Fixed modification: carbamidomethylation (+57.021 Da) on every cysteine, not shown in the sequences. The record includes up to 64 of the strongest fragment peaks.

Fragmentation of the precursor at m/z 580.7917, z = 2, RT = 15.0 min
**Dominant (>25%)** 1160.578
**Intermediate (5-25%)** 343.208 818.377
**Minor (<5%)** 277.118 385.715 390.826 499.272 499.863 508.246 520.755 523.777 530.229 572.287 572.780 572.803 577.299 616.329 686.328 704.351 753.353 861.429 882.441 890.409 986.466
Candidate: NFERGVDAPR
How sure: 90%
Modified residues: none; Chemical formula: C49H77N17O16; Precursor error: -3.9 ppm; Neutral mass: 1159.569 Da
Ions assigned: 343.208 = y3 | 385.715 = y7(2+) | 523.777 = y9(2+) | 530.229 = b4-17 | 686.328 = b6-17 | 818.377 = b7 | 882.441 = y8-17 | 986.466 = b9 | 1160.578 = parent

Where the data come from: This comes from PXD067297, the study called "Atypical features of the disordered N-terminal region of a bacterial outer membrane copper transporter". The analysed material came from Caulobacter vibrioides NA1000. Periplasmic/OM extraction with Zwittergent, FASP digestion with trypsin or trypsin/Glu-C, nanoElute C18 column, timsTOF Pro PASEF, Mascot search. Conditions of this sample: strain: NA1000; medium: PYE. Peptides were generated by digestion with trypsin. The peptides were measured on timsTOF Pro.